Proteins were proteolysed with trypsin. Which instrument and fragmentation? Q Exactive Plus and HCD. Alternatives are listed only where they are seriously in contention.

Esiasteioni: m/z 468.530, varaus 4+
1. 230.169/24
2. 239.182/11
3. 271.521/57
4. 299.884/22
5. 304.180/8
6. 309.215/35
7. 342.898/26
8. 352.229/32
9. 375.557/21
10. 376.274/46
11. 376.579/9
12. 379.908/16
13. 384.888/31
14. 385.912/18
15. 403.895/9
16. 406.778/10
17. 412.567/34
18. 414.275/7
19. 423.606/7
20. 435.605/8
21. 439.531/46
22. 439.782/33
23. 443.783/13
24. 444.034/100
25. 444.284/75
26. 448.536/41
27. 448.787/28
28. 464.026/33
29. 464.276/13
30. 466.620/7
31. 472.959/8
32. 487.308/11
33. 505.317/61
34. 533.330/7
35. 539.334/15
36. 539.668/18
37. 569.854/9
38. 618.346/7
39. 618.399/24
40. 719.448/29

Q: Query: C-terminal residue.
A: K (lysine).

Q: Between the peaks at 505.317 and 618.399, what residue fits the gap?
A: Here the gap is 113.082, a match for leucine or isoleucine (L/I) with its residue mass of 113.084.

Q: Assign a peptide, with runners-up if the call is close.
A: (tmt)-RK(tmt)S(ph)LETLEK(tmt) [98%]

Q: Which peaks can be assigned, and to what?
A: 376.274 is y1 | 505.317 is y2 | 618.399 is y3 | 719.448 is y4 | 304.180 is b3(3+) | 384.888 is b5(3+) | 487.308 is y2-18 | 406.778 is b3-98(2+) | 618.346 is b6-18(2+) | 444.034 is precursor-98(4+) | 464.026 is precursor-18(4+) | 464.276 is precursor-17(4+) | 230.169 is cleaved tag | 444.284 is precursor-98(4+) iso1

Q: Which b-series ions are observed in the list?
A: b3 and b5.

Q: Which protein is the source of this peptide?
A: Double-strand-break repair protein rad21 homolog A (rad21a, Q6TEL1), residues 478 to 486.

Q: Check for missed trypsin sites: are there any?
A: 2 altogether: after R1 and K2.